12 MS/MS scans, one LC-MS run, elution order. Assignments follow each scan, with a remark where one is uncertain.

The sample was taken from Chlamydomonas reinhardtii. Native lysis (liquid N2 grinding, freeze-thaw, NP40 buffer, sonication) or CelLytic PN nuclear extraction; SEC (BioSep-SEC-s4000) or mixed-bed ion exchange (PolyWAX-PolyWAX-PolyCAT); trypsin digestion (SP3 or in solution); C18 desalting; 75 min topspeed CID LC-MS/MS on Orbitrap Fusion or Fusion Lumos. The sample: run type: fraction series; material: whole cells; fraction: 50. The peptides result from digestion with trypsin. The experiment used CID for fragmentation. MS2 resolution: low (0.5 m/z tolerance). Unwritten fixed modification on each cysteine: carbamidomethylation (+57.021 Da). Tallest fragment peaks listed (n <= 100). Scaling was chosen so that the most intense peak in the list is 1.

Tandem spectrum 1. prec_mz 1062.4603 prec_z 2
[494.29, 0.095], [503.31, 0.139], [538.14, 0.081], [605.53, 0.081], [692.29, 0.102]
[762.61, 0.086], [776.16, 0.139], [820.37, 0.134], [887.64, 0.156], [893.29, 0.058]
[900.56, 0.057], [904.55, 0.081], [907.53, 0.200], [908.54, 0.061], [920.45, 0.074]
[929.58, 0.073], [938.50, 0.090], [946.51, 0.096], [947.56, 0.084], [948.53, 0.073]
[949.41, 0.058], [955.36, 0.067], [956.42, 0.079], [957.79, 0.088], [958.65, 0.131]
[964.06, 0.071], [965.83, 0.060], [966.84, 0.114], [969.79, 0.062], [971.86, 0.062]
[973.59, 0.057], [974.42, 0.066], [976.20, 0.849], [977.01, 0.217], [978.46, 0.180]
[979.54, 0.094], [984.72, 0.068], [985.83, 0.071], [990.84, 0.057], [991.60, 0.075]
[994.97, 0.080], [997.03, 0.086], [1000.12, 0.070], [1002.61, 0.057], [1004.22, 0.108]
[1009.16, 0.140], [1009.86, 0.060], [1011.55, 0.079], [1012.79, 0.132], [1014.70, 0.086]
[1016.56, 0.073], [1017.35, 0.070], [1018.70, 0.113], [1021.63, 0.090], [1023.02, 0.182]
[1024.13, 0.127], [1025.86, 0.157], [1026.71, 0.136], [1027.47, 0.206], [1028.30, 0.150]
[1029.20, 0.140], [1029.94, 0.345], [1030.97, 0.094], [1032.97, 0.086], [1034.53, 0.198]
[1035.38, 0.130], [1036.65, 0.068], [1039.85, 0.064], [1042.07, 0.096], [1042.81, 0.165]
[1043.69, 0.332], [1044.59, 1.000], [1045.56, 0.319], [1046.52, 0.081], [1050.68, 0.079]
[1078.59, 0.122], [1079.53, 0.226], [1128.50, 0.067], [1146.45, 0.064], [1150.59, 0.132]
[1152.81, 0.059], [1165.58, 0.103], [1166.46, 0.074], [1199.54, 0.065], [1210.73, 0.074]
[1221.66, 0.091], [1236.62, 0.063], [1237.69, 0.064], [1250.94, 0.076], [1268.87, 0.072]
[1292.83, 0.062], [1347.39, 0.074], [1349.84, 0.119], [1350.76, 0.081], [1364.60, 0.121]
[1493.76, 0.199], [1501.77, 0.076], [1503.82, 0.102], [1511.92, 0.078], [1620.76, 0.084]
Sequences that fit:
  ADGGDGSAGSGAAATASGASAGSNTR (0.99)
Elemental formula: C79H130N30O39 | Calculated mass: 2122.9111 Da | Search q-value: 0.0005 | From protein: Vacuolar ATPase assembly protein VMA22 (CHLRE_08g363800v5, A0A2K3DGR6) | Neutral mass: 2122.906 Da | Stretches of unproven order: A1-A8, G9-A12, G18-A19, S20-R26
Peak annotations: 692.29: y7; 820.37: y9; 907.53: y10; 908.54: y10 isotope; 956.42: b13-H2O; 974.42: b13; 978.46: y11; 979.54: y11 isotope; 1027.47: b14-H2O; 1028.30: b14-H2O isotope; 1079.53: y12; 1128.50: b15-H2O; 1146.45: b15; 1150.59: y13; 1199.54: b16-H2O; 1221.66: y14; 1493.76: y18; 1501.77: b20-H2O

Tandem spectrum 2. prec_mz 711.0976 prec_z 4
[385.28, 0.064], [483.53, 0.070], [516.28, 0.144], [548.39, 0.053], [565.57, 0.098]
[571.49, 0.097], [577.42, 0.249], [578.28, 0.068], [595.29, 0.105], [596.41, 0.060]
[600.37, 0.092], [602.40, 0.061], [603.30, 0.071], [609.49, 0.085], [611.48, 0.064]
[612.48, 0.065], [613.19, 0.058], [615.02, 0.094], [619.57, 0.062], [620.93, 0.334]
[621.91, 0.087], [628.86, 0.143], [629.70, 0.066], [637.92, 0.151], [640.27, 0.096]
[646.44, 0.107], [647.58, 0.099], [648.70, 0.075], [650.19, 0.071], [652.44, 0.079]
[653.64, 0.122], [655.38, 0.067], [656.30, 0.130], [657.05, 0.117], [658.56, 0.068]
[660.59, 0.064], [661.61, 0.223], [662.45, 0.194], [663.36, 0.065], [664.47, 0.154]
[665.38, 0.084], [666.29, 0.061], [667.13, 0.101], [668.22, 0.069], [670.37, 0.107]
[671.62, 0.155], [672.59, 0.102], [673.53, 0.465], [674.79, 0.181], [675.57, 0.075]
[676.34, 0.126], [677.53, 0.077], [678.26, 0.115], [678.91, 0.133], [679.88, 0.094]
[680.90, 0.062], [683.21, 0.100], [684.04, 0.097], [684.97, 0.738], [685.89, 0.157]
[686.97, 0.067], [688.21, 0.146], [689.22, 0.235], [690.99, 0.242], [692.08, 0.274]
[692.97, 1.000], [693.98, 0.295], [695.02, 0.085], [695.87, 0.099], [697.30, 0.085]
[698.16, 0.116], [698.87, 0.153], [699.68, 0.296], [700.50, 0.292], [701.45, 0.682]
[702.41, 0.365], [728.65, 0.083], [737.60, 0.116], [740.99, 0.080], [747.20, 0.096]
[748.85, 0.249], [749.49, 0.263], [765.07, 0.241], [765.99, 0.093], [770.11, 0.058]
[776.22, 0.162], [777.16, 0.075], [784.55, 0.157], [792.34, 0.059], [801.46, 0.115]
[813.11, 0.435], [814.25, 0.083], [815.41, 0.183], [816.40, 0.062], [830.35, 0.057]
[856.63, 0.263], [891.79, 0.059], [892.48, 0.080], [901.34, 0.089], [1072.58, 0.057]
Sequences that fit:
  AASSAGASSSGPGAASGAAGGASPLQGGGGSGKPAK (0.90)
Elemental formula: C114H189N39O46 | Calculated mass: 2840.3649 Da | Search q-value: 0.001 | From protein: Uncharacterized protein (CHLRE_12g510000v5, A0A2K3D2N5) | Neutral mass: 2840.361 Da | Stretches of unproven order: A1-A7, S9-A15, A19-G20, G21-A22, S23-Q26, G29-K36
Peak annotations: 516.28: b7; 603.30: b8; 620.93: y14++; 673.53: b18++; 684.97: y16++; 701.45: y8; 702.41: y8 isotope; 737.60: b20++; 748.85: y18++; 784.55: y19++; 801.46: b22++; 813.11: y20++; 815.41: y10; 856.63: y21++

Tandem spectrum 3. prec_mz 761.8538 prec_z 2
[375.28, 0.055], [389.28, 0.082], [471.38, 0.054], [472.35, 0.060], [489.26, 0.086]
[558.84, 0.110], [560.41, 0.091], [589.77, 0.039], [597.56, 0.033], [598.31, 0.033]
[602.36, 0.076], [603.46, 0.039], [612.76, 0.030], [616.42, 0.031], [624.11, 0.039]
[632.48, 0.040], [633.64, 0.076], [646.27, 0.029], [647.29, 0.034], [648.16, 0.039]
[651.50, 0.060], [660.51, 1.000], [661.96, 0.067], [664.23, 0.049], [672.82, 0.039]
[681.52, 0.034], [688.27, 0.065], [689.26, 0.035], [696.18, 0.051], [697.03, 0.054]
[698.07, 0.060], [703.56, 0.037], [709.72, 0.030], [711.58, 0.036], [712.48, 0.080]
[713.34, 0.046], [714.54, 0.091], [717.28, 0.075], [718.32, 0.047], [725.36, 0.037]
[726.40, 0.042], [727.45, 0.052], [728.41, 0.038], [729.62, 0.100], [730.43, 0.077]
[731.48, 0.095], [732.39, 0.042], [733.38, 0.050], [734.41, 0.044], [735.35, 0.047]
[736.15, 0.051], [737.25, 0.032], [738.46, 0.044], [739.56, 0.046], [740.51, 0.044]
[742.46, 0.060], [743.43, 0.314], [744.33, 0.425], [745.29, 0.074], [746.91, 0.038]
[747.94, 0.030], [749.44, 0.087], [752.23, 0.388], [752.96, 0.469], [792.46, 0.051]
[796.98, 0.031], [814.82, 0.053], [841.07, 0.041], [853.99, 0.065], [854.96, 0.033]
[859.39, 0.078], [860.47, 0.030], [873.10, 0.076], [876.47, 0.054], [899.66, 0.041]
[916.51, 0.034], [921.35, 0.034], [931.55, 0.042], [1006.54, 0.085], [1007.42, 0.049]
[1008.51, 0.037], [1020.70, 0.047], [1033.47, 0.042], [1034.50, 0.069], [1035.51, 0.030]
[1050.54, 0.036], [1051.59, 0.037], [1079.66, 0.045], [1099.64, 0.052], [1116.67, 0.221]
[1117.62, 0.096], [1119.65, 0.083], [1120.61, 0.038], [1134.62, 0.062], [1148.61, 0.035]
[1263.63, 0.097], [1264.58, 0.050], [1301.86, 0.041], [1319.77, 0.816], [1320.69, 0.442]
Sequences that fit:
  MQEQM[+15.9949]QELNSLR (0.99)
Elemental formula: C60H103N19O23S2 | Calculated mass: 1521.6916 Da | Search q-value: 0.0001 | From protein: GRIP domain-containing protein (CHLRE_09g398808v5, A0A2K3DEU8) | Neutral mass: 1521.693 Da | Stretches of unproven order: M1-Q2, S10-R12
Peak annotations: 375.28: y3; 389.28: b3; 489.26: y4; 558.84: y9-H2O++; 602.36: y5; 603.46: y5 isotope; 646.27: b5-H2O; 647.29: b5-NH3; 664.23: b5; 731.48: y6; 732.39: y6 isotope; 752.96: prec-H2O++; 921.35: b7; 1006.54: y8; 1007.42: y8 isotope; 1034.50: b8; 1035.51: b8 isotope; 1116.67: y9-H2O; 1117.62: y9-H2O isotope; 1134.62: y9; 1263.63: y10; 1264.58: y10 isotope

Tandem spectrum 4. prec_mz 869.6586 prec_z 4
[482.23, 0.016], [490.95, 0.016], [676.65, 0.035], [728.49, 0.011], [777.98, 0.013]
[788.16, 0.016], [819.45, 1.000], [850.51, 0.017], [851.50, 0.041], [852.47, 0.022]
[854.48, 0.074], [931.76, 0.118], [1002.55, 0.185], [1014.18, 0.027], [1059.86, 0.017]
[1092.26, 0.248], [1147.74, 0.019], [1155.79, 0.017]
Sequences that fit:
  TTPGDPDPEQKPGEPPEEPEAPAEPGAPEPERK (0.90)
Elemental formula: C149H227N39O57 | Calculated mass: 3474.6063 Da | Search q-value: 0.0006 | From protein: Uncharacterized protein (CHLRE_07g334600v5, A0A2K3DK36) | Neutral mass: 3474.605 Da | Stretches of unproven order: P3-D5, P6-D7, P8-E14, P15-K33
Peak annotations: 676.65: y19+++; 931.76: y26+++; 1002.55: y28+++; 1014.18: y19++; 1092.26: y31+++

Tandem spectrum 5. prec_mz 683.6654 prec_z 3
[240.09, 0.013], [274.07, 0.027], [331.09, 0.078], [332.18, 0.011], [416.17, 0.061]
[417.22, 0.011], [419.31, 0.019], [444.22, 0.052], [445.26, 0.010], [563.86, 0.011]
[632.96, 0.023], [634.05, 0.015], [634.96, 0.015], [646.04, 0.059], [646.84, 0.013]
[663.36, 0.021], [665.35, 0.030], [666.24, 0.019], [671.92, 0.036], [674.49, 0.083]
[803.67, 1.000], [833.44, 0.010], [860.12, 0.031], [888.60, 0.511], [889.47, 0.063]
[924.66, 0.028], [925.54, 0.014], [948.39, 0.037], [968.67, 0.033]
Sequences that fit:
  LCGLPEDQYSAANRPTTR (0.90)
Elemental formula: C85H137N27O30S | Calculated mass: 2047.9745 Da | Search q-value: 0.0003 | From protein: Protein kinase domain-containing protein (CHLRE_03g204300v5, A0A2K3DZ53) | Neutral mass: 2047.974 Da | Stretches of unproven order: P5-D7, Q8-R18
Peak annotations: 274.07: b2; 331.09: b3; 444.22: b4; 445.26: b4 isotope; 632.96: y11++; 646.04: y17+++; 803.67: y14++; 860.12: y15++; 888.60: y16++; 968.67: y17++

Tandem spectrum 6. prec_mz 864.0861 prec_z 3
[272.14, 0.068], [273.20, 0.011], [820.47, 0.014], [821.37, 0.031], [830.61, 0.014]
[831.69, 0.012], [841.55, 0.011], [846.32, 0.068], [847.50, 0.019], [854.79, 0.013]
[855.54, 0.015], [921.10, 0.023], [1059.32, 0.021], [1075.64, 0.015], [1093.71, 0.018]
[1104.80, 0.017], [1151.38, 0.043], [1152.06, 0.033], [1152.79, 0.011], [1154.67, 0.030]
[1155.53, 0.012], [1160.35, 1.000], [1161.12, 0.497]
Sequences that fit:
  VAIVDFDVHHGNGTQHIFESDPR (0.60)
  none of these (0.40)
Neutral mass: 2589.236 Da
Peak annotations: 272.14: y2; 846.32: y7-NH3; 847.50: y7-NH3 isotope; 921.10: b17++; 1059.32: b19++; 1160.35: b21++

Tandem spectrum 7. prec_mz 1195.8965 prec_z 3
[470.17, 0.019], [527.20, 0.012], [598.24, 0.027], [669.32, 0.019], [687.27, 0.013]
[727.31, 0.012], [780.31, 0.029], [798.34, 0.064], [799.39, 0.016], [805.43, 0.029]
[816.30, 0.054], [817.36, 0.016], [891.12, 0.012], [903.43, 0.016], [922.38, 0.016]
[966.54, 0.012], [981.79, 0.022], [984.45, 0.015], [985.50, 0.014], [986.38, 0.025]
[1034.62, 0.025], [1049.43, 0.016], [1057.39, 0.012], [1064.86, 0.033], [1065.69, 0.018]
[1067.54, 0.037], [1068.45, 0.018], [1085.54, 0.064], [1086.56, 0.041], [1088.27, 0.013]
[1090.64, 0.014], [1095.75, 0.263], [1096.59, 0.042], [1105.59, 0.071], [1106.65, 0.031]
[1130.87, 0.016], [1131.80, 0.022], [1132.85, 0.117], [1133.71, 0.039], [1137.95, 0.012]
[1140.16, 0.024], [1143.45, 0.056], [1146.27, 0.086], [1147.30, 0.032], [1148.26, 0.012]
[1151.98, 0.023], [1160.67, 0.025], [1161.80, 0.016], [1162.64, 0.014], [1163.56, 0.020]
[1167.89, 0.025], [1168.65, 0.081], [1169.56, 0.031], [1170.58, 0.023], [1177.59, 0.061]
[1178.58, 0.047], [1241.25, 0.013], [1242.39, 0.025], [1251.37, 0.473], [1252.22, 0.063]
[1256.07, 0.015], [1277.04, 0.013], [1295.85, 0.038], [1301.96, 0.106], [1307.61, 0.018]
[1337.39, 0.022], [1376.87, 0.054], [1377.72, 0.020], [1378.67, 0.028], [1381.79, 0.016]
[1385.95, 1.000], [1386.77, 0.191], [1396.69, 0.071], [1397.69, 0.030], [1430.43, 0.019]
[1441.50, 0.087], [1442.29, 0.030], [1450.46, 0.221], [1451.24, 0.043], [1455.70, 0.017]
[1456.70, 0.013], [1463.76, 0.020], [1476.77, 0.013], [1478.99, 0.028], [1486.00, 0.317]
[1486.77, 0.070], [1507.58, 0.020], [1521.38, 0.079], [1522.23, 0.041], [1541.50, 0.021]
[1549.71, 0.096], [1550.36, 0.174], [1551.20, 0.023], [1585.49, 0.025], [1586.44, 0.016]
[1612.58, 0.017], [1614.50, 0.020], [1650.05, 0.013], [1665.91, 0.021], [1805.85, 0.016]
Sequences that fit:
  ASGSGGAGAAEPATPLTPMRPSGTGVSDAGGDEDVVTSR (0.99)
Elemental formula: C145H237N45O59S | Calculated mass: 3584.6649 Da | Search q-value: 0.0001 | From protein: Protein kinase domain-containing protein (CHLRE_03g164250v5, A0A2K3DWM0) | Neutral mass: 3584.668 Da | Stretches of unproven order: A1-G6, P15-L16, P18-M19, R20-V26, S27-D28, G30-D32, E33-R39
Peak annotations: 598.24: b9-H2O; 798.34: b11-H2O; 799.39: b11-H2O isotope; 805.43: y7; 816.30: b11; 817.36: b11 isotope; 981.79: y20++; 1034.62: y10; 1067.54: b14-H2O; 1068.45: b14-H2O isotope; 1085.54: b14; 1086.56: b14 isotope; 1095.75: y22++; 1105.59: y11; 1106.65: y11 isotope; 1140.16: b26++; 1146.27: y23++; 1251.37: y25++; 1301.96: y26++; 1337.39: y27++; 1378.67: b17-H2O; 1385.95: y28++; 1396.69: b17; 1397.69: b17 isotope; 1441.50: y29-H2O++; 1450.46: y29++; 1486.00: y30++; 1521.38: y31++; 1549.71: y32++; 1585.49: y33++

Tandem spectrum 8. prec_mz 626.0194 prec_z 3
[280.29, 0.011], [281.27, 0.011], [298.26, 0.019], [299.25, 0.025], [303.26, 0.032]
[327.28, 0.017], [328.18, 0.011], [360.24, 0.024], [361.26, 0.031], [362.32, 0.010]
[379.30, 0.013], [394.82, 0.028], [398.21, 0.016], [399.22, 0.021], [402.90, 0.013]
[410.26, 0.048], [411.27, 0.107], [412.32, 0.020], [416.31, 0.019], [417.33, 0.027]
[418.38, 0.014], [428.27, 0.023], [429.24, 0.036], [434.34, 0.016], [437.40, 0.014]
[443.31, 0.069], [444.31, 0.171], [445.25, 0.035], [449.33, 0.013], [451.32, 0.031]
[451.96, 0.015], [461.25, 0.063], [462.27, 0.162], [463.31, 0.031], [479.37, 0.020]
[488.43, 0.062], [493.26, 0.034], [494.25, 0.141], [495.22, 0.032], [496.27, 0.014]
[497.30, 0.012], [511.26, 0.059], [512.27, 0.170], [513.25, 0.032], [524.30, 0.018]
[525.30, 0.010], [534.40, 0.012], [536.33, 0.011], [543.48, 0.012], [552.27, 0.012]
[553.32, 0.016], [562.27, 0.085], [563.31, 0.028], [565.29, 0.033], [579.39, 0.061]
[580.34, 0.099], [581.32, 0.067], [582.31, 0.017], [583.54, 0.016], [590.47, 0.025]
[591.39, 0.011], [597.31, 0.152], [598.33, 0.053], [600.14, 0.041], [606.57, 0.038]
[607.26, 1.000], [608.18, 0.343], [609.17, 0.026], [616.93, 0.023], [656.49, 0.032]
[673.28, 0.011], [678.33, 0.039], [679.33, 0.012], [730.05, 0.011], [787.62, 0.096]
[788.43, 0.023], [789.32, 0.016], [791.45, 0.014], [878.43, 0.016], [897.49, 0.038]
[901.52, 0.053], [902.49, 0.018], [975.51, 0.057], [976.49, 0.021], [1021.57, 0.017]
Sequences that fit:
  RKPPPPDLPSLLFDQR (0.99)
Elemental formula: C86H138N24O23 | Calculated mass: 1875.0367 Da | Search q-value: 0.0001 | From protein: ATP-dependent Clp protease proteolytic subunit (CHLRE_07g331500v5, A8IH07) | Neutral mass: 1875.036 Da | Stretches of unproven order: R1-L8, P9-L11, F13-D14, Q15-R16
Peak annotations: 303.26: y2; 461.25: b4-H2O; 462.27: b4-NH3; 463.31: b4-NH3 isotope; 488.43: y8++; 565.29: y4; 678.33: y5; 679.33: y5 isotope; 787.62: b14++ or y14-H2O++; 901.52: b8; 902.49: b8 isotope; 975.51: y8; 976.49: y8 isotope

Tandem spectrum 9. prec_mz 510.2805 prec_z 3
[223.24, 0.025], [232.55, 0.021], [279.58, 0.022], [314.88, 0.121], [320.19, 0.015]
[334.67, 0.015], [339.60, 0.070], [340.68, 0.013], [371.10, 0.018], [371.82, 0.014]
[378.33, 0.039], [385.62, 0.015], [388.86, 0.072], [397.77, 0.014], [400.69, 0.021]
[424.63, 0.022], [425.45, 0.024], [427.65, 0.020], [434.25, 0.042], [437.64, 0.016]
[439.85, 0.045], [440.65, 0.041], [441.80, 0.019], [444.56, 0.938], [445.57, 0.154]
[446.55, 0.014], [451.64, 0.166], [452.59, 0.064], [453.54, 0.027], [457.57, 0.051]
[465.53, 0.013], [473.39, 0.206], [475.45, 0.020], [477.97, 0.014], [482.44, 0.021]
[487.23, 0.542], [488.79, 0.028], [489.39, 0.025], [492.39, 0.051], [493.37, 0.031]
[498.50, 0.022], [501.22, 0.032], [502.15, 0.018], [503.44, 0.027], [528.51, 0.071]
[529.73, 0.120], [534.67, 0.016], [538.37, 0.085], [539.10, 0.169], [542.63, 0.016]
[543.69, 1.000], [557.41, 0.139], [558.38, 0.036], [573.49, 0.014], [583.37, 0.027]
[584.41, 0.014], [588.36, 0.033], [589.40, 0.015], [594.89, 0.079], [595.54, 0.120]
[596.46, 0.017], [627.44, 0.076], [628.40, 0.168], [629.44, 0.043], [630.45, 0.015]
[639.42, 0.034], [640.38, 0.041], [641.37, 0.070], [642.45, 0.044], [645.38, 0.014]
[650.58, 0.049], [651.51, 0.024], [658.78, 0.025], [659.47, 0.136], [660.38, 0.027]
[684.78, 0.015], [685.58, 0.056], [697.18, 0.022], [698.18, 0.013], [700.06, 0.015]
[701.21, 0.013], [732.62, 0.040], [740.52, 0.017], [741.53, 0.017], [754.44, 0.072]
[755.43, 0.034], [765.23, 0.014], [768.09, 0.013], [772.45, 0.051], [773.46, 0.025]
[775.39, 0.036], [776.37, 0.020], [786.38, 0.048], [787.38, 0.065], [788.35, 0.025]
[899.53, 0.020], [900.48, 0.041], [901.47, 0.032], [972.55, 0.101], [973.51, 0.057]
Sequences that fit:
  GAGKPMVLFAIPDGR (0.95)
Elemental formula: C69H113N19O18S | Calculated mass: 1527.8232 Da | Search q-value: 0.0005 | From protein: glutamate--tRNA ligase (CHLRE_11g467547v5, A8JF35) | Neutral mass: 1527.820 Da | Stretches of unproven order: G1-V7, P12-R15
Peak annotations: 314.88: y6++; 444.56: y8++; 451.64: b9++; 487.23: b10++; 543.69: b11++; 557.41: y5; 558.38: y5 isotope; 628.40: y6; 629.44: y6 isotope; 641.37: b7; 754.44: b8; 755.43: b8 isotope; 775.39: y7; 776.37: y7 isotope; 972.55: b10; 973.51: b10 isotope

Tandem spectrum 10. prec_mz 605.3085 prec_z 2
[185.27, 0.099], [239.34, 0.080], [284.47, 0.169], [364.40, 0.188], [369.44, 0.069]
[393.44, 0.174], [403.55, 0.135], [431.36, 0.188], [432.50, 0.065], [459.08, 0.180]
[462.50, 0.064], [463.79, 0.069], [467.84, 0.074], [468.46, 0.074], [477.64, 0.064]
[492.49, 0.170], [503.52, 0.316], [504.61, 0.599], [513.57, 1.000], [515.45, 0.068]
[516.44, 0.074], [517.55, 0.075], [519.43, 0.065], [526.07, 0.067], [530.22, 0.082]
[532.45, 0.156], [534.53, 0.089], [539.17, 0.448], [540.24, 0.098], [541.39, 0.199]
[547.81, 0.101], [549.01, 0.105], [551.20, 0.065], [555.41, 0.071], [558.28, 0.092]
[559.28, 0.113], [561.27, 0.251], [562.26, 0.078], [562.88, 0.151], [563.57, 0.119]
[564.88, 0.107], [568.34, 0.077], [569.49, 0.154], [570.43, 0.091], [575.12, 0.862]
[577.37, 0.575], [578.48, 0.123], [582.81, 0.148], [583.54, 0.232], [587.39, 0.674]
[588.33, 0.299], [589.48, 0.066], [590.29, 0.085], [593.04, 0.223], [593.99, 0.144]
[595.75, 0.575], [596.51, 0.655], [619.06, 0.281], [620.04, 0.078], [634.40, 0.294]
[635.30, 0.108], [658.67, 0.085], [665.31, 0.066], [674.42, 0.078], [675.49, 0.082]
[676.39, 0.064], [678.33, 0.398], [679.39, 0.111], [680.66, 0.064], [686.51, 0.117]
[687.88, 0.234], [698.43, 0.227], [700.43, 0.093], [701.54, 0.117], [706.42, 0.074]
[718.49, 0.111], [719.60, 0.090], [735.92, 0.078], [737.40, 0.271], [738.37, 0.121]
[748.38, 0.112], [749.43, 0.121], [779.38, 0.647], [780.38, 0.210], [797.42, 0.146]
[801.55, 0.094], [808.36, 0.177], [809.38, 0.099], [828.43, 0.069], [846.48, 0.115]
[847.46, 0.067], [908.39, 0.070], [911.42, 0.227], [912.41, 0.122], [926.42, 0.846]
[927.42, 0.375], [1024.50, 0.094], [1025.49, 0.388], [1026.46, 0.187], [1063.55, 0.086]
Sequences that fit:
  LAVFTWQGCK (0.99)
Elemental formula: C56H84N14O14S | Calculated mass: 1208.6012 Da | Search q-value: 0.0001 | From protein: Protein CLP1 homolog (CHLRE_03g194800v5, A0A2K3DYJ8) | Neutral mass: 1208.602 Da | Stretches of unproven order: G8-C9
Peak annotations: 185.27: b2; 431.36: b4; 432.50: b4 isotope; 463.79: y7++; 513.57: y8++; 532.45: b5; 549.01: y9++; 596.51: prec-H2O++; 678.33: y5; 679.39: y5 isotope; 700.43: b6-H2O; 718.49: b6; 779.38: y6; 780.38: y6 isotope; 828.43: b7-H2O; 846.48: b7; 847.46: b7 isotope; 908.39: y7-H2O; 926.42: y7; 927.42: y7 isotope; 1025.49: y8; 1026.46: y8 isotope; 1063.55: b9

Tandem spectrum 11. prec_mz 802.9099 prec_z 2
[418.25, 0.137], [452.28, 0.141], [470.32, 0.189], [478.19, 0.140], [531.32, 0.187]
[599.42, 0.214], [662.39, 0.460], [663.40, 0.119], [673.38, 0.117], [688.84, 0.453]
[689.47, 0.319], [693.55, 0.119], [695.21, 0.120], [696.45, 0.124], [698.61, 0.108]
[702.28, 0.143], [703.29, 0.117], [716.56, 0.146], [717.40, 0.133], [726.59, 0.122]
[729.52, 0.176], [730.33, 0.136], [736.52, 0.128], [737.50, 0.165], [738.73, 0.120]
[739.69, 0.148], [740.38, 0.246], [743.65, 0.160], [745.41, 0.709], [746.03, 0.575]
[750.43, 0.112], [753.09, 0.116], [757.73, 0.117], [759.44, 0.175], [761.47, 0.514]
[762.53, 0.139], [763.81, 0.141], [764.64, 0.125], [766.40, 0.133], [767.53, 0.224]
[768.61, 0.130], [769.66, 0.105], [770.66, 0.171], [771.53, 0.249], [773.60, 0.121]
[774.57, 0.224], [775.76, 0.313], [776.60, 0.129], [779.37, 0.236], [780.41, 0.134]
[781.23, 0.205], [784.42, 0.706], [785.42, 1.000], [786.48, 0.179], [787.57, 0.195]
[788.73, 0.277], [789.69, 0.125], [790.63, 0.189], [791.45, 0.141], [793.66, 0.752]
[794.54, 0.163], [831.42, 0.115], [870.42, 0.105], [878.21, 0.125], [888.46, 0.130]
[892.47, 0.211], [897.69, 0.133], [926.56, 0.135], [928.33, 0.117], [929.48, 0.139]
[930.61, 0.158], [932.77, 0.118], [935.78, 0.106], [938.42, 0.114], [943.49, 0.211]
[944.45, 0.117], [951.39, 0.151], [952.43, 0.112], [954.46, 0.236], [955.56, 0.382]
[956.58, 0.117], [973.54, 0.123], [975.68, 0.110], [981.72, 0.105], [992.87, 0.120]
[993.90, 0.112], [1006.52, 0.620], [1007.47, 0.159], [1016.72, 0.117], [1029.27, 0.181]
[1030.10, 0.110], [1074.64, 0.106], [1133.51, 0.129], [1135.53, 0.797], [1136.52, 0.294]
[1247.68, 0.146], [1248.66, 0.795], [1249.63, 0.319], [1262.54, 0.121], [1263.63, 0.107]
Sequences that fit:
  DLKLENMVMLNER (0.99)
Elemental formula: C67H117N19O22S2 | Calculated mass: 1603.8062 Da | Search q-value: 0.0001 | From protein: Protein kinase domain-containing protein (CHLRE_10g457700v5, A0A2K3DBM5) | Neutral mass: 1603.805 Da | Stretches of unproven order: N11-R13
Peak annotations: 418.25: y3; 452.28: b4-H2O; 470.32: b4; 531.32: y4; 599.42: b5; 662.39: y5; 663.40: y5 isotope; 688.84: y11++; 696.45: b6-NH3; 745.41: y12++; 761.47: y6; 762.53: y6 isotope; 793.66: prec-H2O++; 892.47: y7; 926.56: b8-NH3; 943.49: b8; 944.45: b8 isotope; 1006.52: y8; 1007.47: y8 isotope; 1074.64: b9; 1135.53: y9; 1136.52: y9 isotope; 1248.66: y10; 1249.63: y10 isotope

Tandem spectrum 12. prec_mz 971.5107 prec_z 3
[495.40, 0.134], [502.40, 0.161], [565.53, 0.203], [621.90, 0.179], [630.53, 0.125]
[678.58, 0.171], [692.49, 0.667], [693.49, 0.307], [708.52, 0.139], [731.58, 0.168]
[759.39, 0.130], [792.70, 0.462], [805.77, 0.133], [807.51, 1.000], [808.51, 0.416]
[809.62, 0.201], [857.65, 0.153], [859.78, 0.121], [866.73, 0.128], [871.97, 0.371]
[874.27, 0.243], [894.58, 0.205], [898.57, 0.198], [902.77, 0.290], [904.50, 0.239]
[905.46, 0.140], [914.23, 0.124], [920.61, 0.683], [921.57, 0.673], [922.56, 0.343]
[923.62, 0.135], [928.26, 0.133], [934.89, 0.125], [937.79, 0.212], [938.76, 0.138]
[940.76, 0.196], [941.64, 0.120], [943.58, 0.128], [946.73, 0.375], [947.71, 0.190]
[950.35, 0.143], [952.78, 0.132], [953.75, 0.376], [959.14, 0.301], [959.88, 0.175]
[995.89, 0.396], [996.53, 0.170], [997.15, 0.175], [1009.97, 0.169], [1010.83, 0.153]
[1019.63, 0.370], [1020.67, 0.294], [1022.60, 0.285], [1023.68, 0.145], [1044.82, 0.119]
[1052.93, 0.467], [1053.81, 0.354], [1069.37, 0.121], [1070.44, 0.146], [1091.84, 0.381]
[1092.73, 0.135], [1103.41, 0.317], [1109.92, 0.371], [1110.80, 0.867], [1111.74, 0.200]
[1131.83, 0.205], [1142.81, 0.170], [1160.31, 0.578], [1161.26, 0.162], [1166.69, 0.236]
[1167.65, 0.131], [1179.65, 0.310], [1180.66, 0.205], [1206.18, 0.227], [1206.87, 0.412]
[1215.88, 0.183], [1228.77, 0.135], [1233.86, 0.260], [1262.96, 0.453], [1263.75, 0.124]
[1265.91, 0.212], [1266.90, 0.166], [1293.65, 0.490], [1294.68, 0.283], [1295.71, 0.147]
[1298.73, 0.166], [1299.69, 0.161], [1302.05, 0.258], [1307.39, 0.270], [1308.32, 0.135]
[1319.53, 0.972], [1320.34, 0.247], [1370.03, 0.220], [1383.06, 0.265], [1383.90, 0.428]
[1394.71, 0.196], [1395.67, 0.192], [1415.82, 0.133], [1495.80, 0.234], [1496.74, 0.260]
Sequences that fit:
  [+42.0106]-SVASAHQHAVVLILDYGSQYTQLITR (0.99)
Elemental formula: C130H206N36O40 | Calculated mass: 2911.5192 Da | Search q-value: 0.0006 | From protein: GMP synthase [glutamine-hydrolyzing] (CHLRE_02g092900v5, Q84UB2) | Neutral mass: 2911.510 Da | Stretches of unproven order: S1-A3, S4-V11, L14-D15
Peak annotations: 502.40: y4; 565.53: b11++; 621.90: b12++; 630.53: y5; 678.58: b13++; 731.58: y6; 792.70: b15++; 871.97: y23+++; 894.58: y7; 902.77: b17++; 1009.97: b19++; 1022.60: y8; 1023.68: y8 isotope; 1091.84: b20++; 1166.69: y10; 1167.65: y10 isotope; 1206.18: b22++; 1262.96: b23++; 1307.39: y23++; 1319.53: b24++; 1370.03: b25++